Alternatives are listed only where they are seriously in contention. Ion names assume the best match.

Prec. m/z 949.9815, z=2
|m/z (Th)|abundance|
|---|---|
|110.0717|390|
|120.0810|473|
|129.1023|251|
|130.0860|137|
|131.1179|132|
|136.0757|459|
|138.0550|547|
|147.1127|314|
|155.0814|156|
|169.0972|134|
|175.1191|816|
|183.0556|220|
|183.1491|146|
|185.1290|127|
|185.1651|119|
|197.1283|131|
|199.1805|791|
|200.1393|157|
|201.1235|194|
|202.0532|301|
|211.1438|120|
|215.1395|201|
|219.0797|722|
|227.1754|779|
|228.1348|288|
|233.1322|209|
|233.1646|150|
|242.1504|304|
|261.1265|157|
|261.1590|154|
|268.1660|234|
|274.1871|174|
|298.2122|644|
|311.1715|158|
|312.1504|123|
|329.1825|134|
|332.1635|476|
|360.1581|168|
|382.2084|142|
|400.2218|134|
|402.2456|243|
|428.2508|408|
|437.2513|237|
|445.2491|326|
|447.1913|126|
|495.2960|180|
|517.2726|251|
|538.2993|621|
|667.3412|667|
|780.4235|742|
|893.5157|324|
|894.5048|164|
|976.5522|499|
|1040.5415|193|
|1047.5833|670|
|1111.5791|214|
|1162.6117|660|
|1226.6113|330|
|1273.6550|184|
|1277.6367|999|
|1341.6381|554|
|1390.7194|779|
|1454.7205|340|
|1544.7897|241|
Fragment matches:
mz,ion
175.12,y1
274.19,y2
437.25,y3
538.30,y4
667.34,y5
780.42,y6
893.52,y7
1040.54,y8
1111.58,y9
1226.61,y10
1341.64,y11
1454.72,y12
227.18,b2
298.21,b3
445.25,b4
976.55,y8-CH4SO
1047.58,y9-CH4SO
1162.61,y10-CH4SO
1277.64,y11-CH4SO
1390.72,y12-CH4SO
199.18,a2
332.16,internal-LAM[Oxidation]
447.19,internal-AM[Oxidation]LD
136.08,Imm-Y
Best hit: ILAM[Oxidation]LDDAM[Oxidation]IIETYVR
Match probability: 99%
Modified residues: oxidation on M4 and oxidation on M9 | Molecular formula: C83H139N19O27S2 | Share of listed intensity explained: 58% | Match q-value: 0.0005 | Observed mass: 1897.948 Da | Order taken from the database: none

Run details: The study's record names Spodoptera frugiperda and Trichoplusia ni. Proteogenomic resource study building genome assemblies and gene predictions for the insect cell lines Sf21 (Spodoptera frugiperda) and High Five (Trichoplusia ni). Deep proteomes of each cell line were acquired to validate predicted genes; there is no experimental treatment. The sample: strain: Sf21; material: cells; extract: tryptic peptides, high pH reversed-phase prefractionated; method: MaxQuant Andromeda peak list, HCD FTMS. The protease used was trypsin. Charge deconvolution was applied to those fragments whose charge was readable.